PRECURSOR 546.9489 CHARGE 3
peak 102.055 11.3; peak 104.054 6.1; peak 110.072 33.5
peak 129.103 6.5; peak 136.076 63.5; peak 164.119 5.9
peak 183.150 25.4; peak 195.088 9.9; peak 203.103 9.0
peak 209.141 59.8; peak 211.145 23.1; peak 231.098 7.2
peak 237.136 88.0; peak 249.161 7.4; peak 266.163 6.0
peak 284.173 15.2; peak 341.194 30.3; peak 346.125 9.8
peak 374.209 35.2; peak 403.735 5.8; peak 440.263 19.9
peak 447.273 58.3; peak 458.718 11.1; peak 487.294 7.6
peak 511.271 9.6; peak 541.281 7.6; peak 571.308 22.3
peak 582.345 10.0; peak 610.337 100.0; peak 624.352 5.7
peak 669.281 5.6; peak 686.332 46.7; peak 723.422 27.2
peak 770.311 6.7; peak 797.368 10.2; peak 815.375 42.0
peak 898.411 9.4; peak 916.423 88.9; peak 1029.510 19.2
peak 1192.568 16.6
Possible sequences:
  HVPIYITEDMVGHK - very high, 99%
Modifications: none | Formula: C74H115N19O21S | Theoretical neutral mass: 1637.8236 Da | Intensity explained: 95% | Bond coverage: 10 of 13 | Protein match: Small ribosomal subunit protein uS19 (rpsS, A0A1M6G877) | Location: 57-70
Fragment annotation: 610.337 is b5+; 916.423 is y8+; 237.136 is b2+; 136.076 is immonium Y; 209.141 is a2+; 447.273 is b4+; 686.332 is y6+; 815.375 is y7+; 374.209 is internal-PIY; 110.072 is immonium H; 341.194 is y3+; 723.422 is b6+; 183.150 is internal-PI-CO; 211.145 is internal-PI; 571.308 is y5+; 440.263 is y4+; 1029.510 is y9+; 1192.568 is y10+; 284.173 is y2+; 102.055 is immonium E; 458.718 is y8++; 797.368 is y7-H2O+; 582.345 is a5+; 195.088 is internal-GH; 346.125 is internal-TED; 898.411 is y8-H2O+; 203.103 is internal-TE-CO; 487.294 is internal-PIYI; 231.098 is internal-TE; 129.103 is y1-H2O+; 104.054 is immonium M; 266.163 is y2-H2O+; 403.735 is b7-H2O++

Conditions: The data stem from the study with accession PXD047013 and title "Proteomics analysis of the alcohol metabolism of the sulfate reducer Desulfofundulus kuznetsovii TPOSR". The sample was prepared from Desulfofundulus sp. TPOSR. Conditions of this sample: strain: TPOSR (DSM 110707); genome: GCF_011393055.1; material: cells; treatment: lactate (20 mM) as electron donor; time: mid-exponential phase. Enzyme: trypsin. The instrument in this experiment was Orbitrap Exploris 480; ions were fragmented by HCD.